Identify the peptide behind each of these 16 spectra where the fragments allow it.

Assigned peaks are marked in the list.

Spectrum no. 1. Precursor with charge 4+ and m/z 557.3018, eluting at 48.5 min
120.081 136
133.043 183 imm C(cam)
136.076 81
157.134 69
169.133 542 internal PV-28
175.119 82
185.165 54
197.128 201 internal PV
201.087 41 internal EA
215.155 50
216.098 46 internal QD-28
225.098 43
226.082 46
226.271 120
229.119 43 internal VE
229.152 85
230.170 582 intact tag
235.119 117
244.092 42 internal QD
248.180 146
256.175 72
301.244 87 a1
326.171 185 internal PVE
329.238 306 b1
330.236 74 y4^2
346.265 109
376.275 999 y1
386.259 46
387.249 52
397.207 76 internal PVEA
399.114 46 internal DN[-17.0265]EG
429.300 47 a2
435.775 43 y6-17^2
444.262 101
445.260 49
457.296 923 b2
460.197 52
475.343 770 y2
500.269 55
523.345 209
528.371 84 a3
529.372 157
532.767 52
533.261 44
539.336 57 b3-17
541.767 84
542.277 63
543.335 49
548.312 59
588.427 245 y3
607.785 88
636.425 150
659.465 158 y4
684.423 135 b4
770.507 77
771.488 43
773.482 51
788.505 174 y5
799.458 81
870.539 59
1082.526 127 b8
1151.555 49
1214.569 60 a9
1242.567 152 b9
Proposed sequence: [+229.1629]-VQVQDN[-17.0265]EGC[+57.0215]PVEALVK[+229.1629]
Chance of being right: 0.70

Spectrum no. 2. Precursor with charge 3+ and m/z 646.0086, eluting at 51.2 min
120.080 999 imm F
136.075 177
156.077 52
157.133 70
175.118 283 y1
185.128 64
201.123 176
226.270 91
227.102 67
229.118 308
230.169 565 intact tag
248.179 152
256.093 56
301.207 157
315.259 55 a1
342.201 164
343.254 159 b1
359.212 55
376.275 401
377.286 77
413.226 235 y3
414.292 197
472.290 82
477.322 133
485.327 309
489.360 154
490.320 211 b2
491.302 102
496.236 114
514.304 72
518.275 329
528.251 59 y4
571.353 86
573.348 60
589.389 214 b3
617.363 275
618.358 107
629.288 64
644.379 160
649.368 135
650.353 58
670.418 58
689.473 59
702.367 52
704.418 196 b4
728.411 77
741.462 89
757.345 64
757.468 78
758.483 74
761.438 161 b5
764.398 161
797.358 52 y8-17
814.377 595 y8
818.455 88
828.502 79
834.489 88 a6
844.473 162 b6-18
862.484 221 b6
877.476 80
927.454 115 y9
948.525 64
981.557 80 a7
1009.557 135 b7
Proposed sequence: [+229.1629]-IFVN[+0.9840]GTFIGGATDTHR
Chance of being right: 0.99

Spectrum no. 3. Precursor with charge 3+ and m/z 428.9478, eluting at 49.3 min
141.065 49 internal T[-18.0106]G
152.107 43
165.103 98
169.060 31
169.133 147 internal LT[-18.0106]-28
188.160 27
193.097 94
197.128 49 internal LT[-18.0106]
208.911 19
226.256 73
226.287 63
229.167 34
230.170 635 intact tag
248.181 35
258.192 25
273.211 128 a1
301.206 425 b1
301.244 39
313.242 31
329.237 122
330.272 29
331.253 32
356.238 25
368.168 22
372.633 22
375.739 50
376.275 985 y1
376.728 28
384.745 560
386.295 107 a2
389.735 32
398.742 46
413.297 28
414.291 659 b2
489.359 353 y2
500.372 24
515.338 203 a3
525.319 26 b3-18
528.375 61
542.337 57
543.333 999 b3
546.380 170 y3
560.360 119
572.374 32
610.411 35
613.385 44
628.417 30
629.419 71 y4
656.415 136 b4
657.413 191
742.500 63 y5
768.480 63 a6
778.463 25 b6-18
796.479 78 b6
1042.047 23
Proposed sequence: [+229.1629]-ALELT[-18.0106]GLK[+229.1629]
Chance of being right: 0.90

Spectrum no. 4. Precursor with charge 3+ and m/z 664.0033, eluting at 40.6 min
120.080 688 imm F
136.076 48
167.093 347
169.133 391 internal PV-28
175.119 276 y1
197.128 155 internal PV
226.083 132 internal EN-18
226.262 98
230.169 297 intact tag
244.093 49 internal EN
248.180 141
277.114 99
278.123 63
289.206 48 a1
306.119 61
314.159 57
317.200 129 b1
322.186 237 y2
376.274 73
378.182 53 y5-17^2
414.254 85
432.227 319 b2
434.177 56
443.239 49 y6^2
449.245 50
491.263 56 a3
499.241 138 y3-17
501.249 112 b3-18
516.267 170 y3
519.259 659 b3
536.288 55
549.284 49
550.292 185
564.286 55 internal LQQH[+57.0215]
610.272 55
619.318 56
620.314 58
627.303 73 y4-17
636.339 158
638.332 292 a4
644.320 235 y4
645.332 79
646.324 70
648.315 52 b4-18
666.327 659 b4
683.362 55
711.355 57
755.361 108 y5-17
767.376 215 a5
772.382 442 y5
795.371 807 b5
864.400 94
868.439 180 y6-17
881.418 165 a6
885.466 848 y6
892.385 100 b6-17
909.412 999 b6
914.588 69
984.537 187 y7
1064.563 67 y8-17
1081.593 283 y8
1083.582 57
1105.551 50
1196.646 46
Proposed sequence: [+229.1629]-SDSFENPVLQQH[+57.0215]FR
Chance of being right: 0.90

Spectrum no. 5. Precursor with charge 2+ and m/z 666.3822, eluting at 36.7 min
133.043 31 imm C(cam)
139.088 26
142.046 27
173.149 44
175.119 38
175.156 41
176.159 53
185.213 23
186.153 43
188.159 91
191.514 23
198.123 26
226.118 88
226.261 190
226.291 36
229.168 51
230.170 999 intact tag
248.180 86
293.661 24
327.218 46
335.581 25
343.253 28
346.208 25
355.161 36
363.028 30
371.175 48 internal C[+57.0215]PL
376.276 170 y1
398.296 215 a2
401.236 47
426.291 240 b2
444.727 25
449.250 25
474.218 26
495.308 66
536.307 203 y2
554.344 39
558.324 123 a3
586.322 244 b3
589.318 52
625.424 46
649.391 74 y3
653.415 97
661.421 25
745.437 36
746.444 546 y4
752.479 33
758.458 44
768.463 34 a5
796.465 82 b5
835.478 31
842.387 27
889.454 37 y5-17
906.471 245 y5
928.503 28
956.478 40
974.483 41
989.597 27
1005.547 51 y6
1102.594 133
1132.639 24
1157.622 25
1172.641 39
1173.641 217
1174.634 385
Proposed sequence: [+229.1629]-PVC[+57.0215]PLC[+57.0215]K[+229.1629]
Chance of being right: 0.99

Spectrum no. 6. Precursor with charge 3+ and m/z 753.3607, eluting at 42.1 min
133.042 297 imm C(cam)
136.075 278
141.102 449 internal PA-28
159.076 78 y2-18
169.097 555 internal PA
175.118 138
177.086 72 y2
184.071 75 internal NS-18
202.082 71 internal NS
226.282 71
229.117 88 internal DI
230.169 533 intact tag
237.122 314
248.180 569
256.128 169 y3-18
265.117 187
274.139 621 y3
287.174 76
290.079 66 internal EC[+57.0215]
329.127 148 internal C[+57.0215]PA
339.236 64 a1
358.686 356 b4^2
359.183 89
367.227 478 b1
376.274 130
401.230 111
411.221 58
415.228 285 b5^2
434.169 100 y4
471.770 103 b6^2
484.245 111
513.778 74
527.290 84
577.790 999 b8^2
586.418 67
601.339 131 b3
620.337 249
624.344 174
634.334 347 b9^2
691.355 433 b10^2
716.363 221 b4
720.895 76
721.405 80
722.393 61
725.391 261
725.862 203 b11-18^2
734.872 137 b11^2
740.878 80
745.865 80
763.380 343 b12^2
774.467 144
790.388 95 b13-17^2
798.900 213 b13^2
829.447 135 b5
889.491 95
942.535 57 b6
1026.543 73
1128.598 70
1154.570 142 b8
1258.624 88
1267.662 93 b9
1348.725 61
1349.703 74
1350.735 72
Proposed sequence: [+229.1629]-HPHDIIDD[-18.0106]INSGAVEC[+57.0215]PAS
Chance of being right: 0.45
Competing matches: [+229.1629]-HPHDIID[-18.0106]DINSGAVEC[+57.0215]PAS (0.40)
Too few site-determining ions to place the modification firmly.

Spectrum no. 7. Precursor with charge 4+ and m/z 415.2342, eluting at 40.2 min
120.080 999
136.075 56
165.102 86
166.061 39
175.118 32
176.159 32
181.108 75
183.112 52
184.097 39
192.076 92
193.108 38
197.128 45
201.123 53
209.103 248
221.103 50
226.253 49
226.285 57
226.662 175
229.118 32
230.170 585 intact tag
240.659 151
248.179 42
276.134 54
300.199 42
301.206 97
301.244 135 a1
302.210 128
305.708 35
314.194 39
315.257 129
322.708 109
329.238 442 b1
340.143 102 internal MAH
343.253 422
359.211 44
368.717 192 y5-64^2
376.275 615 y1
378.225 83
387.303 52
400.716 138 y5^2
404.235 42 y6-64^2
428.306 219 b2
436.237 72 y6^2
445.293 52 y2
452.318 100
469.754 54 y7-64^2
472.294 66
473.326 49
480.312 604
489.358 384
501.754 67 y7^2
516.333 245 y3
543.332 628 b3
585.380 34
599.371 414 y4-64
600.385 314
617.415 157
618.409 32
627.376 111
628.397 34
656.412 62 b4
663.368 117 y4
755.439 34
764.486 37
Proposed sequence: [+229.1629]-VVDLMAHM[+15.9949]AS[-18.0106]K[+229.1629]
Chance of being right: 0.90

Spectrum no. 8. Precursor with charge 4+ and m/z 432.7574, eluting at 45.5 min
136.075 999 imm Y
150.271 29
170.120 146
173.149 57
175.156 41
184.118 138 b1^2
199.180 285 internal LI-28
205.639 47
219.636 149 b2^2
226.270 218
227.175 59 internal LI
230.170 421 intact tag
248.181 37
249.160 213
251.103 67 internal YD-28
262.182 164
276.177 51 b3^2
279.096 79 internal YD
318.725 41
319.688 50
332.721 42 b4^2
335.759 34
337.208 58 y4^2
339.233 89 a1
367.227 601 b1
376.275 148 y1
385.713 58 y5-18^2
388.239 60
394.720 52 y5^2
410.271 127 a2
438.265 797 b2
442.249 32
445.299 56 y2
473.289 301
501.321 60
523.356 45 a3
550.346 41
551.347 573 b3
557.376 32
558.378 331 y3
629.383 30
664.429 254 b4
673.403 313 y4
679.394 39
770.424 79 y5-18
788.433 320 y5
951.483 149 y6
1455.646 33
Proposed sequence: [+229.1629]-HALIIYDDLS[-18.0106]K[+229.1629]
Chance of being right: 0.90

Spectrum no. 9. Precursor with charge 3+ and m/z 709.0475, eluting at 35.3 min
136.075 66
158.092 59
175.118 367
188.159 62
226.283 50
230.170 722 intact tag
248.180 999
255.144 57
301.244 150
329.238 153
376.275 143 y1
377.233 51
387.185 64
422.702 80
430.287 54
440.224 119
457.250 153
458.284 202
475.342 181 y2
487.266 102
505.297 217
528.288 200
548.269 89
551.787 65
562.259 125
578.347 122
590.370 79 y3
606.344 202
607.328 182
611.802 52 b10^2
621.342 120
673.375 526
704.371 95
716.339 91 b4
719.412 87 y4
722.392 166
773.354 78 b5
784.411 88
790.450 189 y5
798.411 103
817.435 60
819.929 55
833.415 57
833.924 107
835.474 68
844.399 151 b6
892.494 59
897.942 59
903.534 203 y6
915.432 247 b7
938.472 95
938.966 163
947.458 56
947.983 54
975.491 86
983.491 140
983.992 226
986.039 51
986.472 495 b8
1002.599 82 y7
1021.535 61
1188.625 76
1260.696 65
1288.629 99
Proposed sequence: [+229.1629]-NEQN[+0.9840]GAAAHVIAEDVK[+229.1629]
Chance of being right: 0.80
Competing matches: [+229.1629]-N[+0.9840]EQNGAAAHVIAEDVK[+229.1629] (0.15)
Too few site-determining ions to place the modification firmly.

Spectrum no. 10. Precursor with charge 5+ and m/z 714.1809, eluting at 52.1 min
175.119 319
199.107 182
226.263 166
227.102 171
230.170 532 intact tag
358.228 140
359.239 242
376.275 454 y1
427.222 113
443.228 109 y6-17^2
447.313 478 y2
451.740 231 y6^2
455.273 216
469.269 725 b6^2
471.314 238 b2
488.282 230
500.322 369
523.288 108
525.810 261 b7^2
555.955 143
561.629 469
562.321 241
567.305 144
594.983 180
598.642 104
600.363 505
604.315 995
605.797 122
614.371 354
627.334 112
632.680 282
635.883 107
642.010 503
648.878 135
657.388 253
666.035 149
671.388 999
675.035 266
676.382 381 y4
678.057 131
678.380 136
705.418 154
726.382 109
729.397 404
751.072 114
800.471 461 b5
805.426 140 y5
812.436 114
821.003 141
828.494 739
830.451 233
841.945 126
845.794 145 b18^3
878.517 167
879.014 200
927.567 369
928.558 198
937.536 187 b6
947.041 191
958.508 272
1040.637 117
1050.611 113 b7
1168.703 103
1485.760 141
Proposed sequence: [+229.1629]-LQVTEHLPEK[+229.1629]IESSLQEDEPENDAK[+229.1629] as its M+1 isotope
Chance of being right: 0.85

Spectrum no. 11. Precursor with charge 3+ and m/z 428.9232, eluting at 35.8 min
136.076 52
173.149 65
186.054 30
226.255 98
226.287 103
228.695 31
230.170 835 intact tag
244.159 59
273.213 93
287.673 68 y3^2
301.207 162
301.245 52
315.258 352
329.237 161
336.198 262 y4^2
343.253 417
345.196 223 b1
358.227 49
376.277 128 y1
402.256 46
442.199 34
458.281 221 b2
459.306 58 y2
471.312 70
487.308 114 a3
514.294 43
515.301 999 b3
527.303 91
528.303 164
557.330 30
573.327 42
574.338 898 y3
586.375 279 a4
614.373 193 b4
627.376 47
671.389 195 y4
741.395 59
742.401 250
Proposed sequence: [+229.1629]-DLGVPDT[-18.0106]K[+229.1629]
Chance of being right: 0.80
Competing matches: [+229.1629]-DLGVPD[-18.0106]TK[+229.1629] (0.10)
Too few site-determining ions to place the modification firmly.

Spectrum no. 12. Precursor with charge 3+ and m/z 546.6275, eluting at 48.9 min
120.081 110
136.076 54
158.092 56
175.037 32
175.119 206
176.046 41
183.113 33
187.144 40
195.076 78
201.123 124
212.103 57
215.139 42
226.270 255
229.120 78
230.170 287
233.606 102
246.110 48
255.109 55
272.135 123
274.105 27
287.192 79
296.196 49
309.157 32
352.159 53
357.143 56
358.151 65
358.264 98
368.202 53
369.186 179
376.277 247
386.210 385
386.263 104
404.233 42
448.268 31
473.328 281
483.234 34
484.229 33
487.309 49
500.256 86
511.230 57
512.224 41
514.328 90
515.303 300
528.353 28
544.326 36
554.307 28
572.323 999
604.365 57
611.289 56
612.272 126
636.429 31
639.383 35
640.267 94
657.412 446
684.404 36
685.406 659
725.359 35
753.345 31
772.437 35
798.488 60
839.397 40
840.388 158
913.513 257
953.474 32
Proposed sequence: not identified

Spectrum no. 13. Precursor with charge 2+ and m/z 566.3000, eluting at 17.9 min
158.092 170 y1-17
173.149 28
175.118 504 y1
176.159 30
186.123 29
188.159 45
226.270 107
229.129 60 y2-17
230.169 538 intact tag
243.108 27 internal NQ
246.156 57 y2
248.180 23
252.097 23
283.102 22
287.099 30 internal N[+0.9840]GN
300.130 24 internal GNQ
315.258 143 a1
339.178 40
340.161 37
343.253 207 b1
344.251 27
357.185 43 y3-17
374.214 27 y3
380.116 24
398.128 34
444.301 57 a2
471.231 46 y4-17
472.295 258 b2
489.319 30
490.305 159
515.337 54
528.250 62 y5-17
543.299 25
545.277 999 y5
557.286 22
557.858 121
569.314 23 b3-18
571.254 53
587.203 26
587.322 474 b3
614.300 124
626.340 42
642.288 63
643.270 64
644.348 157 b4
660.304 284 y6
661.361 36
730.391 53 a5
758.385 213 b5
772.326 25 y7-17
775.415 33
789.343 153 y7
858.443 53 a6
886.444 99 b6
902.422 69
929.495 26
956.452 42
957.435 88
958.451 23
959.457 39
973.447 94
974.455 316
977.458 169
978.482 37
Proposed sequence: [+229.1629]-LEN[+0.9840]GNQAR
Chance of being right: 0.99

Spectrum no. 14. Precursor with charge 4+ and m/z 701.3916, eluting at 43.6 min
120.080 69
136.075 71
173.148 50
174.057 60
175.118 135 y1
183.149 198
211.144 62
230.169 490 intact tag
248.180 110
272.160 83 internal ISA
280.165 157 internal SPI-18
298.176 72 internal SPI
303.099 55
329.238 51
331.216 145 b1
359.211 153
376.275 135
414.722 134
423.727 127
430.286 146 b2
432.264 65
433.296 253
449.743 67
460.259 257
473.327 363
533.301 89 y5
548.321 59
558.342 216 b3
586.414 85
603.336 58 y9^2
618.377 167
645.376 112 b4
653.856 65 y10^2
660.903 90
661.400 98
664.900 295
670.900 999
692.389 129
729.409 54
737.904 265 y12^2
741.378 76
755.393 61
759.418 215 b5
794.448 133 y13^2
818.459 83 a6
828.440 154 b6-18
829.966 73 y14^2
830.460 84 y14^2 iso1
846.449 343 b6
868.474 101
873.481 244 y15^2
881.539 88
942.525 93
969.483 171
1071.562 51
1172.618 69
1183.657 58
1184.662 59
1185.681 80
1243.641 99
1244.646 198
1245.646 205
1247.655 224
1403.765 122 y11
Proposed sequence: [+229.1629]-TVQSNSPISALAPTGK[+229.1629]EEGLSTR as its M+1 isotope
Chance of being right: 0.99

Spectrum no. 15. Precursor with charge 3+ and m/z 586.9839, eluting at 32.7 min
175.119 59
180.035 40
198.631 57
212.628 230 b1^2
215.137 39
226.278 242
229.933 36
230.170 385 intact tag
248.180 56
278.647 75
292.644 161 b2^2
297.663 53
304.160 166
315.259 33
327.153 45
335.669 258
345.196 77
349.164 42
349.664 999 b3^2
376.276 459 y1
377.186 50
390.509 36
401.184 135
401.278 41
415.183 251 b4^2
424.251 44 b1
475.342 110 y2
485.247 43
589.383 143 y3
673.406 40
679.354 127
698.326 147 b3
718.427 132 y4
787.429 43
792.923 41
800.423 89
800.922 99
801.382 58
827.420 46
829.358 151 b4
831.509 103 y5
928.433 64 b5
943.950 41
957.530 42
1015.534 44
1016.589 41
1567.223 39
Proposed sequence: [+229.1629]-H[+57.0215]C[+57.0215]NMVLENVK[+229.1629]
Chance of being right: 0.90

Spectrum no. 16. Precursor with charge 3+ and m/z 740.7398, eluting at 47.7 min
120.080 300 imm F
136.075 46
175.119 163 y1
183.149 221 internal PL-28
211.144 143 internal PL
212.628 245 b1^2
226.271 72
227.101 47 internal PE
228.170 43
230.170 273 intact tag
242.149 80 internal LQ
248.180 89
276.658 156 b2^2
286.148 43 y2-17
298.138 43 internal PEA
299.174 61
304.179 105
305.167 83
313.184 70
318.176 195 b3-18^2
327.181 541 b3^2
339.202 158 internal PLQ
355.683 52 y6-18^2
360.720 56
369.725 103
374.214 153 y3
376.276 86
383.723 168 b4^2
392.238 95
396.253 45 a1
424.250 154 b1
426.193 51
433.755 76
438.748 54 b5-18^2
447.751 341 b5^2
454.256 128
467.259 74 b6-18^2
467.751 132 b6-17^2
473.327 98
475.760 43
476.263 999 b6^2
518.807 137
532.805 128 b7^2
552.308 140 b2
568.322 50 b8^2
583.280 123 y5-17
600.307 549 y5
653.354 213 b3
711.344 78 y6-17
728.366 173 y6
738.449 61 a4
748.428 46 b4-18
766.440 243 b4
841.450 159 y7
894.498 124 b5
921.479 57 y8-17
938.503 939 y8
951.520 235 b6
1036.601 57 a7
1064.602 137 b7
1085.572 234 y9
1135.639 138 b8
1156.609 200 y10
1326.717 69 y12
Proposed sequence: [+229.1629]-H[+57.0215]QTLQGLAFPLQPEAQR
Chance of being right: 0.90

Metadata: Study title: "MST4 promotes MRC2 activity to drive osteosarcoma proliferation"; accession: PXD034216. The sample was sourced from Homo sapiens. The study examines how the kinase MST4 drives osteosarcoma cell proliferation. SaOS-2 osteosarcoma cells overexpressing MST4 were compared with empty-vector control cells (three dish replicates each) by TMT-labelled quantitative proteomics, with follow-up PRM validation and siRNA knockdown of candidate proteins. Experimental condition: strain: SaOS-2; material: osteosarcoma cells; tmt mix: MST4 overexpression and empty vector control, three replicates each. Proteins were digested with trypsin. Fragmentation by HCD; spectra measured on Orbitrap Fusion.